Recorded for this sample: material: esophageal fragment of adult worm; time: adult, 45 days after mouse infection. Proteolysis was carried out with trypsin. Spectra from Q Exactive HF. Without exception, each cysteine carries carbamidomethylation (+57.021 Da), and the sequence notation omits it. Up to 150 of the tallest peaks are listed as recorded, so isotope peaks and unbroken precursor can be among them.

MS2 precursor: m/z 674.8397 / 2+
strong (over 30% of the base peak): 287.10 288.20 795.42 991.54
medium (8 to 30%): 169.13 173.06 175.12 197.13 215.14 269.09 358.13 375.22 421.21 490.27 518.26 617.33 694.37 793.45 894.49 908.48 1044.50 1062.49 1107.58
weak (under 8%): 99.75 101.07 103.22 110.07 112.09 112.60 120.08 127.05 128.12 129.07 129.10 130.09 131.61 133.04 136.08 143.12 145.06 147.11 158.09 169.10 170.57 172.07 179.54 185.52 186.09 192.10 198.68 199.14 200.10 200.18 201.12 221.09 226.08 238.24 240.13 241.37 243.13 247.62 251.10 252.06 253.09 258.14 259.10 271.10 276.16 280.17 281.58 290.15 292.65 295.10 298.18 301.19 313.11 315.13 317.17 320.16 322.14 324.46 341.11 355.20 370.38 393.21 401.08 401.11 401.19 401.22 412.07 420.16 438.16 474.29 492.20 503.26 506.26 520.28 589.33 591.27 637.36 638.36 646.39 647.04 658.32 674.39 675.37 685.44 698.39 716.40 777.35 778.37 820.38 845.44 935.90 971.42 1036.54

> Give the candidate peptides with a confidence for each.
DGNAPVTGYVVEK
Chance of being right: 99%

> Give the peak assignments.
  129.10 y1-H2O
  130.09 y1-NH3
  136.08 imm. Y
  145.06 a2
  147.11 y1
  158.09 int. NA-CO
  169.10 int. AP
  169.13 int. PV-CO
  172.07 int. GN
  173.06 b2
  186.09 int. NA
  197.13 int. PV
  199.14 int. VV
  201.12 int. VT
  221.09 int. GY
  258.14 y2-H2O
  259.10 a3
  269.09 b3-H2O
  276.16 y2
  280.17 int. PVT-H2O
  287.10 b3
  298.18 int. PVT
  320.16 int. GYV
  322.14 int. TGY
  341.11 b4-NH3
  355.20 int. PVTG
  358.13 b4
  375.22 y3
  421.21 int. VTGY
  438.16 b5-NH3
  474.29 y4
  518.26 int. PVTGY
  617.33 y12^2+
  637.36 y5
  638.36 y5 isotope
  694.37 y6
  795.42 y7
  894.49 y8
  991.54 y9

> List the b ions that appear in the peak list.
b2, b3 and b4.

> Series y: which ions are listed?
y1, y2, y3, y4, y5, y6, y7, y8, y9 and y12.

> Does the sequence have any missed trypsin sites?
No site was missed.